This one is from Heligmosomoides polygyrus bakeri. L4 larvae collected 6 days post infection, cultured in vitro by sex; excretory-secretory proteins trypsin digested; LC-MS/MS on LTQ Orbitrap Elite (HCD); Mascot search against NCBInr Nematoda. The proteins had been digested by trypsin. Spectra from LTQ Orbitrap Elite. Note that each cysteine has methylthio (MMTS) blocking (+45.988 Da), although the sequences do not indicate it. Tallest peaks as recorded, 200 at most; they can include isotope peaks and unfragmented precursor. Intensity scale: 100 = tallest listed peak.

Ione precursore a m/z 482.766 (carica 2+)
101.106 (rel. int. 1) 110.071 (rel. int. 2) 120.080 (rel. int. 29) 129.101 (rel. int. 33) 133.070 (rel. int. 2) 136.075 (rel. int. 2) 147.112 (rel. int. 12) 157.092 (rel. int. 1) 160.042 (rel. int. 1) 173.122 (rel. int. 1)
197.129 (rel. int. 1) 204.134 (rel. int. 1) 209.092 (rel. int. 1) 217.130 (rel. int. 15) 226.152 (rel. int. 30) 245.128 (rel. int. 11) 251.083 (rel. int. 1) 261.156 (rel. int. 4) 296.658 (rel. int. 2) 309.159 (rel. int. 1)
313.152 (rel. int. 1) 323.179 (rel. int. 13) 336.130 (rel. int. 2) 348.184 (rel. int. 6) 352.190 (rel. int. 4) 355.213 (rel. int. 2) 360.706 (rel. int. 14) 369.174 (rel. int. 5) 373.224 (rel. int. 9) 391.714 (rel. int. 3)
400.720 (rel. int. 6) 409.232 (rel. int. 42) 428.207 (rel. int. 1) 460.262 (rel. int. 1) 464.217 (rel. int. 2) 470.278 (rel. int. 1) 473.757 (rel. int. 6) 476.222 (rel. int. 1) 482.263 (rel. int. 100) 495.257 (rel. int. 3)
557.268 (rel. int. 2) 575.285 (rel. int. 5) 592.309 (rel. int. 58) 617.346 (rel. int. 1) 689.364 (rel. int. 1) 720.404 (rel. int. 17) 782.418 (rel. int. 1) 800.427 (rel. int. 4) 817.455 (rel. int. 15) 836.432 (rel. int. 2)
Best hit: FPKPFSNK
How sure: 99%
Mods: none
Formula: C47H69N11O11
Cleavages seen: 7 of 7
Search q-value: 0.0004
Taxon: Heligmosomoides polygyrus
Neutral mass: 963.517 Da
Ion assignments: 592.309 y5, 409.232 y7++, 129.101 y1-H2O, 120.080 immonium F, 720.404 y6, 817.455 y7, 360.706 y6++, 147.112 y1, 245.128 b2, 373.224 b3, 473.757 p-H2O++, 400.720 y7-NH3++, 575.285 y5-NH3, 261.156 y2, 352.190 y6-NH3++, 800.427 y7-NH3, 495.257 y4, 296.658 y5++, 355.213 b3-H2O, 617.346 b5, 470.278 b4, 101.106 immonium K